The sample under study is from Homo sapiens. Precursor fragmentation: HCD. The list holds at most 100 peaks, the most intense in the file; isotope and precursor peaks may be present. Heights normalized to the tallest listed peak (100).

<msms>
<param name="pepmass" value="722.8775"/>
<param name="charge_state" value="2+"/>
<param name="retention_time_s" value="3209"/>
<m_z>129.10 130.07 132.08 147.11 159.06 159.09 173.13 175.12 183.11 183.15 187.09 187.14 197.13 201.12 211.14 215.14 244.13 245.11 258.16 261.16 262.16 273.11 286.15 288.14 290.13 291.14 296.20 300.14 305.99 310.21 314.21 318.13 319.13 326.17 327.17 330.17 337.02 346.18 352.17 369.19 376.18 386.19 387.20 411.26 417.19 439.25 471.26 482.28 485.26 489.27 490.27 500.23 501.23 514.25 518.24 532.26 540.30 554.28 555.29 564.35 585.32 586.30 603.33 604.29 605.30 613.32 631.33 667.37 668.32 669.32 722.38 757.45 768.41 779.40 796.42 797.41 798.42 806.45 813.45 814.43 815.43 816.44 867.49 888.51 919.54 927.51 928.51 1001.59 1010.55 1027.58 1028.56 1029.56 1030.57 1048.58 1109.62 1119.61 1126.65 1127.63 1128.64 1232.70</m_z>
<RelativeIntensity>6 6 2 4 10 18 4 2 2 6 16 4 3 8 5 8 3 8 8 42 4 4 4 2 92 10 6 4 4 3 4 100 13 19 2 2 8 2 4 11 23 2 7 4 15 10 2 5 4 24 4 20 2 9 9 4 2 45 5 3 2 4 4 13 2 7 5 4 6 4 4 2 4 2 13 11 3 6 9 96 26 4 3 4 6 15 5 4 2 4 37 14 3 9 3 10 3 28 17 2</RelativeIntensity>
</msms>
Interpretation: MWVTLPIDLN[Deamidated]NK, probability 95%
Chemical formula: C66H105N15O19S
Mass error: -1.9 ppm
Share of listed intensity explained: 82%
Cleavages seen: 9 of 11
Source protein: Calcium-binding and coiled-coil domain-containing protein 2 (CALCOCO2, Q13137)
Protein positions: 73-84
Annotation:
| m/z | ion |
|---|---|
| 318.13 | b(2) |
| 814.43 | y(7) |
| 290.13 | a(2) |
| 554.28 | int. PIDLN[Deamidated] |
| 261.16 | y(2) |
| 1028.56 | y(9) |
| 1127.63 | y(10) |
| 815.43 | y(7) isotope |
| 489.27 | y(4) |
| 376.18 | y(3) |
| 500.23 | b(4)-18 |
| 326.17 | int. PID |
| 159.09 | imm(W) |
| 1128.64 | y(10) isotope |
| 927.51 | y(8) |
| 417.19 | b(3) |
| 1029.56 | y(9) isotope |
| 604.29 | y(5) |
| 319.13 | b(2) isotope |
| 796.42 | y(7)-18 |
| 797.41 | y(7)-17 |
| 369.19 | int. WVT-18 |
| 439.25 | int. LPID |
| 291.14 | a(2) isotope |
| 518.24 | b(4) |
| 215.14 | int. TL |
| 201.12 | int. VT |
| 258.16 | int. WV-28 |
| 613.32 | b(5)-18 |
| 387.20 | int. WVT |
| 296.20 | int. VTL-18 |
| 129.10 | y(1)-18 |
| 668.32 | int. PIDLN[Deamidated]N |
| 183.15 | int. LP-28 |
| 928.51 | y(8) isotope |
| 211.14 | int. LP |
| 555.29 | int. PIDLN[Deamidated] isotope |
| 631.33 | b(5) |
| 411.26 | int. VTLP |
| 314.21 | int. VTL |
| 187.14 | int. TL-28 |
| 669.32 | int. PIDLN[Deamidated]N isotope |
| 173.13 | int. VT-28 |
| 490.27 | y(4) isotope |
| 816.44 | y(7) 2nd isotope |
| 147.11 | y(1) |
| 603.33 | a(5) |
| 286.15 | int. WV |
| 262.16 | y(2) isotope |
| 1030.57 | y(9) 2nd isotope |
| 197.13 | int. TL-18 |
| 244.13 | y(2)-17 |
| 1109.62 | y(10)-18 |
| 471.26 | y(4)-18 |
| 183.11 | int. VT-18 |
| 605.30 | y(5) isotope |
| 327.17 | int. PID isotope |
| 501.23 | b(4)-18 isotope |
| 1010.55 | y(9)-18 |